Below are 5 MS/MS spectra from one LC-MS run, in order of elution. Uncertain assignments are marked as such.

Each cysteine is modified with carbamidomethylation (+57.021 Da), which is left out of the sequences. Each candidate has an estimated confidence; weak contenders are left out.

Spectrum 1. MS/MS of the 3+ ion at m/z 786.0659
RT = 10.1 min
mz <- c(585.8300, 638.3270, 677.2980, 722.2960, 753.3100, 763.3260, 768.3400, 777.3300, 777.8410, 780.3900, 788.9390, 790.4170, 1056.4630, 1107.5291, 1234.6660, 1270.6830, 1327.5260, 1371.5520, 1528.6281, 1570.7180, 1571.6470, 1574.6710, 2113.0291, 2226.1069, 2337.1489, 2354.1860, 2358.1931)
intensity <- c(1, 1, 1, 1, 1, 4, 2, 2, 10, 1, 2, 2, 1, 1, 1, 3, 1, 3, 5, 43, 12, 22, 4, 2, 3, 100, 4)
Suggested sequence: TAAENEFVVLKKDVDAAYMNK
Chance of being right: 0.20
Could also be: RVGVLQGTTQETFGNEHWAPK at M+1 (0.10)
Measured neutral mass: 2355.176 Da
Assignments for the leading candidate: 763.3260 (b7) | 2113.0291 (y18) | 788.9390 (y14-NH3 2+) | 780.3900 (parent-NH3 3+)

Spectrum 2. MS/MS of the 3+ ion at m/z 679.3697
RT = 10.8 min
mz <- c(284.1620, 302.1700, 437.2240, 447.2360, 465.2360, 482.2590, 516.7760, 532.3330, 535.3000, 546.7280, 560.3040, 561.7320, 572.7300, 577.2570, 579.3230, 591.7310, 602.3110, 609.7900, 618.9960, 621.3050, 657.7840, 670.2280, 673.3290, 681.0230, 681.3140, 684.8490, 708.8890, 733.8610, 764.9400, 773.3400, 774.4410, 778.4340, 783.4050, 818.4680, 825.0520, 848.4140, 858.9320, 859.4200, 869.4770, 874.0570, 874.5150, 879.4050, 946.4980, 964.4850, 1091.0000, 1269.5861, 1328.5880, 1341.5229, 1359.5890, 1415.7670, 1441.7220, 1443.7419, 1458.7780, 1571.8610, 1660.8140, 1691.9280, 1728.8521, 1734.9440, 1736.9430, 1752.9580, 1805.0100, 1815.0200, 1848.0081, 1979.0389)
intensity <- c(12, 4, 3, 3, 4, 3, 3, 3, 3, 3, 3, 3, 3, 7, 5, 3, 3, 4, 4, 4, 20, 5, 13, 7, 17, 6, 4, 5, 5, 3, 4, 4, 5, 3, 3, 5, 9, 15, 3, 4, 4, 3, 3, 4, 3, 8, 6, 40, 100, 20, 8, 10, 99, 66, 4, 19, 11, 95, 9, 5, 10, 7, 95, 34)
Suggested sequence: not identified
Measured neutral mass: 2035.087 Da

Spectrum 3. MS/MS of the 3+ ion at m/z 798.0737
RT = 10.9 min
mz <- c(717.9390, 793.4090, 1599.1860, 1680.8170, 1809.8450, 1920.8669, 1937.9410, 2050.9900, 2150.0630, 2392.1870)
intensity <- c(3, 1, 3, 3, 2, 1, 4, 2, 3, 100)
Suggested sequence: LEVLQEPDNHHVSAEDLYKR
Chance of being right: 0.85
Calculated mass: 2391.1819 Da
Measured neutral mass: 2391.199 Da
Stretches of unproven order: L1-E2, P7-R20
Assignments: 2392.1870 (parent) | 1937.9410 (y16) | 2150.0630 (y18) | 1680.8170 (y14) | 2050.9900 (y17) | 1809.8450 (y15) | 1920.8669 (y16-NH3)

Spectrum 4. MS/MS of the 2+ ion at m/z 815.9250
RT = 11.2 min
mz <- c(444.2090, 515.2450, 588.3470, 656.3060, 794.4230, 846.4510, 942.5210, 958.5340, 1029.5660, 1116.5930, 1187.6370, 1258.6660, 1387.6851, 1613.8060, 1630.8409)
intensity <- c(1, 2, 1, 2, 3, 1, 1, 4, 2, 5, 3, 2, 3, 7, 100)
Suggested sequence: [+43.0058]-TVEAASALEQGDLKR
Chance of being right: 0.35
Measured neutral mass: 1629.835 Da
Assignments: 1630.8409 (parent) | 1116.5930 (y10) | 958.5340 (y8) | 1187.6370 (y11) | 1029.5660 (y9) | 1258.6660 (y12) | 515.2450 (b5) | 588.3470 (y5) | 444.2090 (b4)

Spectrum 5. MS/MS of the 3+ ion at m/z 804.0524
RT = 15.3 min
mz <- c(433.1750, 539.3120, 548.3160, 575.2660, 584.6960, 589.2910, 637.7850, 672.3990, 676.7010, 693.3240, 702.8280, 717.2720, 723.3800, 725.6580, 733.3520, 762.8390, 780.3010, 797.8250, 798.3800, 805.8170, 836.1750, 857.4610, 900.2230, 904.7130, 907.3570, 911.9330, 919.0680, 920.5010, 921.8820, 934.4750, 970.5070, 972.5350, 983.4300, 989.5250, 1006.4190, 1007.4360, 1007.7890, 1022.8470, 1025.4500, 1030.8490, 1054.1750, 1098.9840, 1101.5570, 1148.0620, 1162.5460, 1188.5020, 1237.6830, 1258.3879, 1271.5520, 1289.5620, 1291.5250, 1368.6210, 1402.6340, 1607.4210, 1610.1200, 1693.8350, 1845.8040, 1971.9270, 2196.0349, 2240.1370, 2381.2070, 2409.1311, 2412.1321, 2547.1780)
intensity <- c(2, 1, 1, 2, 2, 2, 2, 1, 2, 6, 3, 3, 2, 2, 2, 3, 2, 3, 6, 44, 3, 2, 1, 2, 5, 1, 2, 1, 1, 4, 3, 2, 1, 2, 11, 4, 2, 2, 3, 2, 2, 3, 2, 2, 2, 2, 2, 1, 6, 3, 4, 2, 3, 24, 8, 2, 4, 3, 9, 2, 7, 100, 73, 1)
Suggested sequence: QHGWAQFVSM[+15.9949]QDHYNLIYR at M+1
Chance of being right: 0.30
Could also be: NSIENHFDTSFELEAMLEKR (0.10)
More than one sequence is compatible with the scan.
Measured neutral mass: 2409.135 Da (M+1 peak)
Assignments for the leading candidate: 2409.1311 (parent) | 1845.8040 (b15) | 1368.6210 (y10) | 1188.5020 (b10)

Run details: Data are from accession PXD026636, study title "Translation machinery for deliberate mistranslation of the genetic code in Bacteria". In terms of species, the sample is from Escherichia coli. Affinity-purified GFP-mCherry from E. coli; reduction, alkylation, trypsin and chymotrypsin digestion; nanoElute nanoLC on 15 cm C18 column, 21 min gradient; timsTOF Pro with trapped ion mobility. Sample details: material: affinity-purified GFP-mCherry reporter protein; extract: trypsin and chymotrypsin digest. Digestion was done with trypsin. Mass spectrometer: timsTOF Pro.